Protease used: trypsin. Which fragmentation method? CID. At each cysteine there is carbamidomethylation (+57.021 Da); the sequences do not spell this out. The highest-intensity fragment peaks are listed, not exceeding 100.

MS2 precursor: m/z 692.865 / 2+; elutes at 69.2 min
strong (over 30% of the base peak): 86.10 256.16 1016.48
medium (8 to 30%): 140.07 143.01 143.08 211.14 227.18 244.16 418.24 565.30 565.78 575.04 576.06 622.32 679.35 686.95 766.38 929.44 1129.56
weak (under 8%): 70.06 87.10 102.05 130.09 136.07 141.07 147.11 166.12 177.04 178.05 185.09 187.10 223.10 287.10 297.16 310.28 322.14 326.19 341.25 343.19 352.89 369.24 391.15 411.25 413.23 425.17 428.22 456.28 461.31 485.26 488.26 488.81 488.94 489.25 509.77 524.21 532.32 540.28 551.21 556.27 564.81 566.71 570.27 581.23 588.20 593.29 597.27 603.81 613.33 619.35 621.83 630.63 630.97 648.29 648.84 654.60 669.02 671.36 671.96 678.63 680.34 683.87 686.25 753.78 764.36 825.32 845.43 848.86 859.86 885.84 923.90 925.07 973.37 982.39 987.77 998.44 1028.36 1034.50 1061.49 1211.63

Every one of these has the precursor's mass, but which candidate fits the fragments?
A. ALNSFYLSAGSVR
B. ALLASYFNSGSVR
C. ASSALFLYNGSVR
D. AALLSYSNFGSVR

Final answer: D, AALLSYSNFGSVR. Matching b and y ions: 1 for A, 7 for B, 1 for C and 13 for D.

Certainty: 99%
Assigned peaks: 86.10 is imm(L/I); 87.10 is imm(L/I) M+1; 143.08 is b2; 227.18 is internal-LL; 256.16 is b3; 341.25 is a4; 369.24 is b4; 418.24 is y4; 456.28 is b5; 565.30 is y5; 619.35 is b6; 621.83 is y11++; 679.35 is y6; 766.38 is y7; 929.44 is y8; 1016.48 is y9; 1129.56 is y10